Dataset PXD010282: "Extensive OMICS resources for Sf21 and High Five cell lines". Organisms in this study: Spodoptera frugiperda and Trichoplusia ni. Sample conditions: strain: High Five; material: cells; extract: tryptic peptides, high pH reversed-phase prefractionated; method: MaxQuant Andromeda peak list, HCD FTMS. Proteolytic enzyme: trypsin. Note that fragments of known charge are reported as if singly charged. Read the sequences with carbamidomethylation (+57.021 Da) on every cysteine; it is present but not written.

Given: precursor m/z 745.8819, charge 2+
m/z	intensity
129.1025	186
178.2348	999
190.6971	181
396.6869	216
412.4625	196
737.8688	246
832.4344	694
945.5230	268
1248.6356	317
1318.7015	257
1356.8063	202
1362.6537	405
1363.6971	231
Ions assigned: 832.4344 (y8), 1362.6537 (y13), 1248.6356 (y12), 945.5230 (y9)
Ranking:
#1 KNDSTLNQSGTLGR | fairly confident, 90%
Chemical formula: C59H103N21O24 | Theoretical neutral mass: 1489.7485 Da | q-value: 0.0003 | Protein: Uncharacterized protein LOC113500331 (LOC113500331, A0A7E5W884) | Protein positions: 785-798 | Taxon: Trichoplusia ni | Observed mass: 1489.749 Da